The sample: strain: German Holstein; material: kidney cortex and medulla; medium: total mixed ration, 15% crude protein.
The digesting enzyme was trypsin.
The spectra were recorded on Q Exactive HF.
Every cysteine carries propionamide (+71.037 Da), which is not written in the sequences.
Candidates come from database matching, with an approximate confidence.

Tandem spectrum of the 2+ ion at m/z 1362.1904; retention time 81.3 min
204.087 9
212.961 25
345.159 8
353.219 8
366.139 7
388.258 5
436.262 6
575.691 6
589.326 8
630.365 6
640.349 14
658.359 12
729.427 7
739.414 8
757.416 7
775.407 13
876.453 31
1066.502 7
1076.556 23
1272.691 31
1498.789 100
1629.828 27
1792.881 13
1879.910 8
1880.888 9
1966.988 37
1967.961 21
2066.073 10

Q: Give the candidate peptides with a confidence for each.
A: VTLGCLVSSYMPEPVTVTWNSGALK
Chance of being right: 0.99

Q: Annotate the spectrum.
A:
LGC internal: 345.159
b4-H2O: 353.219
y4: 388.258
y6: 589.326
a6: 630.365
b6-H2O: 640.349
b6: 658.359
a7: 729.427
b7-H2O: 739.414
b7: 757.416
y7: 775.407
y8: 876.453
y10: 1076.556
y12: 1272.691
y14: 1498.789
y15: 1629.828
y16: 1792.881
y17: 1879.910
y18: 1966.988